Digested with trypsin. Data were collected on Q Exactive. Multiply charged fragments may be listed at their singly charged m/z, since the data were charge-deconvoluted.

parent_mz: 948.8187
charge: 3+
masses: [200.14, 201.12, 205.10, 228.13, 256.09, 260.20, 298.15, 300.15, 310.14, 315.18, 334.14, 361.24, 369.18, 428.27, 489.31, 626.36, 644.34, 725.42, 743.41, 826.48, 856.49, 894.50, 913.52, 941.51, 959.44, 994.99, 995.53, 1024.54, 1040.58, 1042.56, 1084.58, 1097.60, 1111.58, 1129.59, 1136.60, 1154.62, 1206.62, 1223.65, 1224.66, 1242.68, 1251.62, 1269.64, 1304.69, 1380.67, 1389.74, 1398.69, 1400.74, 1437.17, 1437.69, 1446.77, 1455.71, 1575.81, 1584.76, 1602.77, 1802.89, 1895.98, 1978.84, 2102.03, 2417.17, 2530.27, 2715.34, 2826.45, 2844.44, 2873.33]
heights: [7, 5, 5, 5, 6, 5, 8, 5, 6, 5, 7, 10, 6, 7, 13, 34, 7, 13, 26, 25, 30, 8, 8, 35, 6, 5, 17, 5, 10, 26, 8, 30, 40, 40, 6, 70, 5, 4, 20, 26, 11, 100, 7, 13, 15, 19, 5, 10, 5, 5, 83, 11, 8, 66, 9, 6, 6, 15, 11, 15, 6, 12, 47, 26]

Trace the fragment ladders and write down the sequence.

For precursor m/z 948.8187 and charge 3+: neutral mass 2843.434 Da.

y ladder as read from the C-terminus, with water plus a proton (19.018) as the base:
y2 260.20: +241.18 = perhaps K + L/I (order unknown)
y3 361.24: +101.04 = T
y4 489.31: +128.07 = Q
y5 626.36: +137.05 = H
y7 826.48: +200.12 = perhaps L/I + S, or T + V (order unknown)
y8 941.51: +115.03 = D
y9 1040.58: +99.07 = V
y10 1097.60: +57.02 = G
y11 1154.62: +57.02 = G
y12 1269.64: +115.02 = tentatively D
y13 1398.69: +129.05 = E
y14 1455.71: +57.02 = G
y15 1602.77: +147.06 = F
y17 1802.89: +200.12 = perhaps L/I + S, or T + V (order unknown)
y ion 2102.03: +299.14 = a gap, left open
y ion 2417.17: +315.14 = perhaps E + W (order unknown)
y ion 2530.27: +113.10 = L/I
Step from the last y ion to MH+: 314.17 = perhaps K + W (order unknown)

b series, read from the N-terminus, beginning at a proton (1.007):
b2 315.18: +314.17 = perhaps K + W (order unknown)
b3 428.27: +113.09 = L/I
b5 644.34: +216.07 = perhaps D + T, or E + S (order unknown)
b6 743.41: +99.07 = V
b7 856.49: +113.08 = L/I
b8 913.52: +57.03 = G
b9 1042.56: +129.04 = E
b10 1129.59: +87.03 = S
b11 1242.68: +113.09 = L/I
b12 1389.74: +147.06 = F
b13 1446.77: +57.03 = G
b14 1575.81: +129.04 = E

Together the steps give <314.17>L<216.07>VLGESLFGE<115.02>GGVD<200.12>HQT<241.18>, with each open stretch written as its mass. L is written for L/I.

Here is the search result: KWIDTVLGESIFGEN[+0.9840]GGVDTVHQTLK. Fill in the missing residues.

KW weighs 314.174, for the gap of 314.17.
DT weighs 216.075, for the gap of 216.07.
N[+0.9840] weighs 115.027, for the gap of 115.02.
TV weighs 200.116, for the gap of 200.12.
LK weighs 241.179, for the gap of 241.18.
Calculated mass 2843.434 Da; observed 2843.434 Da.

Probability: 0.99
Matched peaks: 260.20: y2, 361.24: y3, 489.31: y4, 626.36: y5, 826.48: y7, 941.51: y8, 1040.58: y9, 1097.60: y10, 1154.62: y11, 1269.64: y12, 1398.69: y13, 1455.71: y14, 1602.77: y15, 1802.89: y17, 994.99: y19++, 2102.03: y20, 2417.17: y23, 2530.27: y24, 315.18: b2, 428.27: b3, 644.34: b5, 743.41: b6, 856.49: b7, 913.52: b8, 1042.56: b9, 1129.59: b10, 1242.68: b11, 1389.74: b12, 1446.77: b13, 1575.81: b14, 1136.60: y11-H2O, 1380.67: y13-H2O, 1437.69: y14-H2O, 1584.76: y15-H2O, 298.15: b2-NH3, 1111.58: b10-H2O, 1224.66: b11-H2O, 2844.44: prec, 201.12: int(TV), 205.10: int(FG), 334.14: int(FGE)